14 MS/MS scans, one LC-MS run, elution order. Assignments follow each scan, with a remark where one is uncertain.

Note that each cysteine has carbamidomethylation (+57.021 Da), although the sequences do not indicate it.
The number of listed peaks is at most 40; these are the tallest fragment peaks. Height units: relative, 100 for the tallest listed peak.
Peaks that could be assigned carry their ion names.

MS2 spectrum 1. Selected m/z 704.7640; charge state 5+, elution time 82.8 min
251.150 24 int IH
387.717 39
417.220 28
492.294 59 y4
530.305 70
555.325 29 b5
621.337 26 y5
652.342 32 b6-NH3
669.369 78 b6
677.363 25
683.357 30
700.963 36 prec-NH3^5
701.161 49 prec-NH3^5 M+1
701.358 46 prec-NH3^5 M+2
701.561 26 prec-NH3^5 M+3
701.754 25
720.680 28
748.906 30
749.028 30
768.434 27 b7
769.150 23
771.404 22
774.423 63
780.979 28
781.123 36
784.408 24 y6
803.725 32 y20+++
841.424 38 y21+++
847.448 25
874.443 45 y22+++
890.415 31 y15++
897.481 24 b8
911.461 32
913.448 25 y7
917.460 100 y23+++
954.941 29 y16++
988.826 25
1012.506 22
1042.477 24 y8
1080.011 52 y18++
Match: KANLQNVEVIHIHIEGNAEHTKEEYEGIFR with an M+2 precursor (confident, 99%)
Bonds covered: 14 of 29
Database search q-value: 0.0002
Observed mass: 3518.784 Da (M+2 peak)

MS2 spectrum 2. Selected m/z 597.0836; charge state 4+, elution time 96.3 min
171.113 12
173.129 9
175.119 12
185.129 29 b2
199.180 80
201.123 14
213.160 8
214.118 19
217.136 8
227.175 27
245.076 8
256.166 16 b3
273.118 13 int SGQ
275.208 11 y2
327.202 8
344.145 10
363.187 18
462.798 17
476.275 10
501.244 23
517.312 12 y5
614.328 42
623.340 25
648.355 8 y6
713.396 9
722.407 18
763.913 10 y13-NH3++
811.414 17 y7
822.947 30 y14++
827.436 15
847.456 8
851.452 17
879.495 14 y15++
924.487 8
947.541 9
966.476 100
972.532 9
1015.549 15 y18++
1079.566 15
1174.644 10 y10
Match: LAAVSGQLTQLQHIIYMGNAKK with an M+1 precursor (confident, 99%)
Bonds covered: 10 of 21
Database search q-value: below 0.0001
Observed mass: 2384.305 Da (M+1 peak)

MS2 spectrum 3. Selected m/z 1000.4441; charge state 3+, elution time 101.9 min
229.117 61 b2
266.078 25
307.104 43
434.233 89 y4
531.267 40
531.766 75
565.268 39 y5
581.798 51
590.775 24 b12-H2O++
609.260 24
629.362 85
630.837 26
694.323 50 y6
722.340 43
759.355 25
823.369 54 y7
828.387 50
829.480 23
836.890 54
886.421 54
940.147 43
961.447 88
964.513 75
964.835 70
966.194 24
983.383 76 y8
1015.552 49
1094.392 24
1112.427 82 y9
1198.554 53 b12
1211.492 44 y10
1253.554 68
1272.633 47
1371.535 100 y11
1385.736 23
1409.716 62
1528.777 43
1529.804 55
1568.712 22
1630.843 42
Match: DLEADKGPEATAVESLCVECEEMGTTR with an M+2 precursor (fairly confident, 90%)
Bonds covered: 10 of 26
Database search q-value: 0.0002
Observed mass: 2998.310 Da (M+2 peak)

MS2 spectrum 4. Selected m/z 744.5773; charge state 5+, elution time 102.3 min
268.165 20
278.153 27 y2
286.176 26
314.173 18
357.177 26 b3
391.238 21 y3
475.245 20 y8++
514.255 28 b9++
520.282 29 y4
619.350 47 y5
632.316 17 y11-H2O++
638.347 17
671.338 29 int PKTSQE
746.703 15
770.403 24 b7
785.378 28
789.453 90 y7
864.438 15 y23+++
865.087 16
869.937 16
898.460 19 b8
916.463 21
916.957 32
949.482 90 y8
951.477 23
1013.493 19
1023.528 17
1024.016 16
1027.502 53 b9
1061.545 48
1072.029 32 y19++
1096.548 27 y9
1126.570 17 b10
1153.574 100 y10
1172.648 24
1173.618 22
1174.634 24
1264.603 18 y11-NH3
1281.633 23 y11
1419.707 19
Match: IENPKTSQEVFVMAPHSKDPSIQGFCGIVEIMK with an M+2 precursor (confident, 99%)
Bonds covered: 15 of 32
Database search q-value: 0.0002
Observed mass: 3717.850 Da (M+2 peak)

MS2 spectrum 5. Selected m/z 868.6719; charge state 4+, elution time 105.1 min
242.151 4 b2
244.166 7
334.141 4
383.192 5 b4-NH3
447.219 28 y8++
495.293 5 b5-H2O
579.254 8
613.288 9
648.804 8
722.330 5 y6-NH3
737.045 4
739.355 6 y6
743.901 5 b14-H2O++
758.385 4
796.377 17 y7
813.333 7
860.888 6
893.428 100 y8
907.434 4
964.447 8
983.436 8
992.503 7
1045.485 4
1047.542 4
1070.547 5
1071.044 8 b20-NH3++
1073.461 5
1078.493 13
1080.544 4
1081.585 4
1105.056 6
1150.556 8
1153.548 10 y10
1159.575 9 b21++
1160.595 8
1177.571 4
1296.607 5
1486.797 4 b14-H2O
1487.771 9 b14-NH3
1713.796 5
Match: QLSAIPHVDTITIDPHKSGFCPYPGGAICYR with an M+1 precursor (tentative, 50%)
Observed mass: 3470.658 Da (M+1 peak)

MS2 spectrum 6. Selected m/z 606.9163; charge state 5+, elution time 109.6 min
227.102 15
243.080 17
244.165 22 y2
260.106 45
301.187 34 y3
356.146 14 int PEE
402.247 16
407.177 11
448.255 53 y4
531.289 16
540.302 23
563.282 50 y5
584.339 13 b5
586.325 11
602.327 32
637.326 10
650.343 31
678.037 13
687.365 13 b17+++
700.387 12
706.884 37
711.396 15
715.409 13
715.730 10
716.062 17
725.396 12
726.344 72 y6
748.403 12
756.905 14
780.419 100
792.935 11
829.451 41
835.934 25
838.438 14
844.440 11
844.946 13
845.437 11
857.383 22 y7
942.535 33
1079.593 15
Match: KLVNEYLLFHYGKPEEVLMYDFGPK with an M+1 precursor (fairly confident, 90%)
Bonds covered: 8 of 24
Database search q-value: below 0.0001
Observed mass: 3029.545 Da (M+1 peak)

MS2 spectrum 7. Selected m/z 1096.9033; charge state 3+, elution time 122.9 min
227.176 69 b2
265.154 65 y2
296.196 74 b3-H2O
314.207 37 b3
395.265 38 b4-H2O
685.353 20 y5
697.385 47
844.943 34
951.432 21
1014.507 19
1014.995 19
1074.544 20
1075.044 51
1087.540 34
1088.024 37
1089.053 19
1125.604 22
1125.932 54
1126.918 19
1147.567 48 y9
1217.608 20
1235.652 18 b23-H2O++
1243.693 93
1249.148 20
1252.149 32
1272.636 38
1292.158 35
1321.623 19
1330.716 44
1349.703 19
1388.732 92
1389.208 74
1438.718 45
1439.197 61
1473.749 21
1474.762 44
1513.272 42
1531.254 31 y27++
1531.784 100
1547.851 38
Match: IISVSQVQGGEPVKFSQEVQFTVDKYEFV with an M+1 precursor (tentative, 55%)
Observed mass: 3287.688 Da (M+1 peak)

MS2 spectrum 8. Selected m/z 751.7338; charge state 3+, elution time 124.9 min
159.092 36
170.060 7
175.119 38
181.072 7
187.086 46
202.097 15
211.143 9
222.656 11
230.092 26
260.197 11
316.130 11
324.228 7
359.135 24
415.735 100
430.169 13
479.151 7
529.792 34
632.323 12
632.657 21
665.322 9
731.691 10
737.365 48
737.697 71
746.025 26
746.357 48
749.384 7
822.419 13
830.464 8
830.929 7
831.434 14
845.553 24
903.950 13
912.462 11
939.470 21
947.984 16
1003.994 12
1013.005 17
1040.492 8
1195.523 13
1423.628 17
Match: none found
Observed mass: 2252.180 Da

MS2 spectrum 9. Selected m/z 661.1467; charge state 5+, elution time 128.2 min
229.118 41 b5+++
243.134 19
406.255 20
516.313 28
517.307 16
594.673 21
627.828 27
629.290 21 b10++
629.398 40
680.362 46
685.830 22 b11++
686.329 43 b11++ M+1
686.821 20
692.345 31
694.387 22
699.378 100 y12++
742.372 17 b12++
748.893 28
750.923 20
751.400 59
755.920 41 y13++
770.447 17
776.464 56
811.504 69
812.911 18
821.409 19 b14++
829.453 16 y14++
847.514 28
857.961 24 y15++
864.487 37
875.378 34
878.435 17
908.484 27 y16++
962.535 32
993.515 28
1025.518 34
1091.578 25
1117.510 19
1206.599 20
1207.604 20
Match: YLRDHPEVSCLLTGFLGSILQERPENVR with an M+3 precursor (fairly confident, 90%)
Bonds covered: 8 of 27
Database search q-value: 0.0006
Observed mass: 3300.697 Da (M+3 peak)

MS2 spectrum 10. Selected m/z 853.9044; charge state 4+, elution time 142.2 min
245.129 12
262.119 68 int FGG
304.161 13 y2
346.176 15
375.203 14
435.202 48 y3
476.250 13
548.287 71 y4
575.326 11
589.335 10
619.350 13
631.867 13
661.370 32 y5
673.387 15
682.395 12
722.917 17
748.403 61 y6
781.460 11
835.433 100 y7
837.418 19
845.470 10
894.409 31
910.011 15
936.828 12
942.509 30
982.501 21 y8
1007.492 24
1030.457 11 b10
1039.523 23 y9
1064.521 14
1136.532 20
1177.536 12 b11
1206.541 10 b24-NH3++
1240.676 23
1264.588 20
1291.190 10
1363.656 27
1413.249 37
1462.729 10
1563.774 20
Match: LADQCSGLQGFFIFHSFGGGTGSGFSSLLMER with an M+2 precursor (fairly confident, 90%)
Bonds covered: 10 of 31
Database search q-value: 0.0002
Observed mass: 3411.588 Da (M+2 peak)

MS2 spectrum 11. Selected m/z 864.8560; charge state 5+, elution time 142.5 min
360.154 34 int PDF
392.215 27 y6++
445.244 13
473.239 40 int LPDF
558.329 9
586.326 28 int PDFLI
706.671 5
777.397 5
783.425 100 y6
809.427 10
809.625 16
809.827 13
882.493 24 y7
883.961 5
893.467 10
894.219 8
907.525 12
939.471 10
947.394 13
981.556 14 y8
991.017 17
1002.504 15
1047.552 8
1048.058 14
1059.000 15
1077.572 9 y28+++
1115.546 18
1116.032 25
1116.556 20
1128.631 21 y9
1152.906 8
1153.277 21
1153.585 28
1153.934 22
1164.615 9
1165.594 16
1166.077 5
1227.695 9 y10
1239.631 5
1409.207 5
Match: YLPDFLIPENIHANPDVVECVKDADILVFVVPHQFVR with an M+2 precursor (tentative, 55%)
Observed mass: 4319.244 Da (M+2 peak)

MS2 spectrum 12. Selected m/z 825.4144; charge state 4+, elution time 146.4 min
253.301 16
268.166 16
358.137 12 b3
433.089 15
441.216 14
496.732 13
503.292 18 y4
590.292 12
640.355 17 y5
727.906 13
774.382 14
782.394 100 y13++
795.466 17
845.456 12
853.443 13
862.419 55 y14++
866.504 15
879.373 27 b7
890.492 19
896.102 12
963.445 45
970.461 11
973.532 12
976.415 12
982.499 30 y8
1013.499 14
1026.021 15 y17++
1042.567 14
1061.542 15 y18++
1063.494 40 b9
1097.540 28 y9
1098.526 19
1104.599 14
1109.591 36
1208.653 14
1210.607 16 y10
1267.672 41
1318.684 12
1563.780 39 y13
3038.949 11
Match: NDQMYNLLAIALTLCPQQLDENVHSQLR with an M+1 precursor (fairly confident, 90%)
Bonds covered: 12 of 27
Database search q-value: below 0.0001
Observed mass: 3297.628 Da (M+1 peak)

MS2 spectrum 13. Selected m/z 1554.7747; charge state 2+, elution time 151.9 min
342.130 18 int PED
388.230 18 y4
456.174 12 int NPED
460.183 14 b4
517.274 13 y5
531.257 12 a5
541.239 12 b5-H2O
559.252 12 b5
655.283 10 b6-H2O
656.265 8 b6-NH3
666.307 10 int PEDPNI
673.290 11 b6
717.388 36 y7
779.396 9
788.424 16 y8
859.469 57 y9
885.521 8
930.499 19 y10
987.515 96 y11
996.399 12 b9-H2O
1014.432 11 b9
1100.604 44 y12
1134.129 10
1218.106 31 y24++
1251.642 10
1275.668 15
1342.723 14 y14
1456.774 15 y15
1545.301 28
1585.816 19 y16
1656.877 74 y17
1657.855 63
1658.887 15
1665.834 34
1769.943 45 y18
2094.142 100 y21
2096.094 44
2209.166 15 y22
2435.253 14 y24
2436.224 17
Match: GSEWVNPEDPNIIAENELLGAAASIEAAAR with an M+1 precursor (confident, 99%)
Bonds covered: 18 of 29
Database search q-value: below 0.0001
Observed mass: 3107.535 Da (M+1 peak)

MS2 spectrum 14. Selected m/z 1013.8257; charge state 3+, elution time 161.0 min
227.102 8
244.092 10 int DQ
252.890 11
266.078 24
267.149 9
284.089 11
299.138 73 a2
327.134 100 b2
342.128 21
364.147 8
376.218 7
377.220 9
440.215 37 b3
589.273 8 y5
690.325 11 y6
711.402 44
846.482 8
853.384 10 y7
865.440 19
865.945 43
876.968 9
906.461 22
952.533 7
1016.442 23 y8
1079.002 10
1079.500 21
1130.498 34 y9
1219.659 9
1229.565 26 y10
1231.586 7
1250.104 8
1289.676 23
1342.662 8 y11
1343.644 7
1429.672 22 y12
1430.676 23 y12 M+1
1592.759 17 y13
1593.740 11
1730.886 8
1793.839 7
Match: YYLVDQVTFDSLYSLVNYYTSHSMK with an M+3 precursor (fairly confident, 90%)
Bonds covered: 11 of 24
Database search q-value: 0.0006
Observed mass: 3038.455 Da (M+3 peak)

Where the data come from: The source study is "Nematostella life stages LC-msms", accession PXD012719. Organism(s): Nematostella vectensis. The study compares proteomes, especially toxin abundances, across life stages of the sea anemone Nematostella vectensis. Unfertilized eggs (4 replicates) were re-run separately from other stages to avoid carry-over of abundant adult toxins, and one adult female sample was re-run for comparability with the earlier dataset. The protease used was trypsin. MS2 spectra: HCD, acquired on Q Exactive.